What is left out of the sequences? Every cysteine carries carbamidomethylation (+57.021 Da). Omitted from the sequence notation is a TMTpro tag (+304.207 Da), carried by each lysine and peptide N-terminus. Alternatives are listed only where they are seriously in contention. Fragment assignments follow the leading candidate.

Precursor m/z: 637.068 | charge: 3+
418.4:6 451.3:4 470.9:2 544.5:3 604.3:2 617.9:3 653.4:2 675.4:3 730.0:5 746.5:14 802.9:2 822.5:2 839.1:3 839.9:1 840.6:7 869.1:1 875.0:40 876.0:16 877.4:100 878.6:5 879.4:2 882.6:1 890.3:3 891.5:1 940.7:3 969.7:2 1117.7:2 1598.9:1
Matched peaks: 451.3: y1 +K, 940.7: y3 +GK, 544.5: y4^2 +F, 617.9: y5^2 +F, 653.4: y6^2 +A, 746.5: y7^2 +W, 418.4: b1 +I, 604.3: b2 +W, 675.4: b3 +A, 822.5: b4 +F, 730.0: b7^2 +FGK
Best match: IWAFFGKK
Est. probability: 0.99
PTMs: only the fixed ones
Theoretical neutral mass: 1908.1807 Da
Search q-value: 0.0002
From protein: Recoverin (Rcvrn, P34057)
Protein's organism: Mus musculus

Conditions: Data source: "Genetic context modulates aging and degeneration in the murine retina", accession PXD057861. The sample was prepared from Mus musculus. Conditions of this sample: material: retina; mixed conditions: nine mouse strains at 4, 12 and 18 months, both sexes, plus pooled carrier channel. The digesting enzyme was trypsin. Spectra were acquired by CID fragmentation; the instrument was Orbitrap Eclipse. Fragment m/z values are accurate only to about 0.5.